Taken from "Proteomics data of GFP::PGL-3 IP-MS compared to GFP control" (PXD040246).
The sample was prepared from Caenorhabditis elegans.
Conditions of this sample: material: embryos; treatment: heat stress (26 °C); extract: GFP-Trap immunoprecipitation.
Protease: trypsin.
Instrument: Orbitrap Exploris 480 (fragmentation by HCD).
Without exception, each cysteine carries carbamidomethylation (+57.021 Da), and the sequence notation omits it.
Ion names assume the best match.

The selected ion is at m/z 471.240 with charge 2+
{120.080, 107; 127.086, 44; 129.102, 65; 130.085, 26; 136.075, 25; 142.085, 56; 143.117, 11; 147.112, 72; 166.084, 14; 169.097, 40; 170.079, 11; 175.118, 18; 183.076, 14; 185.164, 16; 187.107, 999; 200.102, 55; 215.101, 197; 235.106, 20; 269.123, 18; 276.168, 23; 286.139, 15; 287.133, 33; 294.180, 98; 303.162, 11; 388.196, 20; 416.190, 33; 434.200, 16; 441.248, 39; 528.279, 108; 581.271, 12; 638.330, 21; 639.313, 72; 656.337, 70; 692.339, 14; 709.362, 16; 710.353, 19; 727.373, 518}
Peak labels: 147.11 [y(1) +K]; 294.18 [y(2) +F]; 441.25 [y(3) +F]; 528.28 [y(4) +S]; 656.34 [y(5) +Q]; 727.37 [y(6) +A]; 215.10 [b(2) +DV]; 286.14 [b(3) +A]; 129.10 [y(1)-H2O]; 130.09 [y(1)-NH3]; 276.17 [y(2)-H2O]; 638.33 [y(5)-H2O]; 639.31 [y(5)-NH3]; 709.36 [y(6)-H2O]; 710.35 [y(6)-NH3]; 187.11 [a(2)]; 200.10 [int AQ]; 235.11 [int SF]; 269.12 [int AQS-H2O]; 287.13 [int AQS]; 434.20 [int AQSF]; 120.08 [Imm-F]
Potential peptides:
* DVAQSFFK	near certain, 99%
Mods: none; Formula: C44H64N10O13; Calculated monoisotopic mass: 940.4654 Da; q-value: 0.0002; Protein: Condensin complex subunit 1 (dpy-28, Q9U2M1); Residues: 1255-1262; Organism: Caenorhabditis elegans; Precursor neutral mass: 940.465 Da; Residues the ladder does not order: D1-V2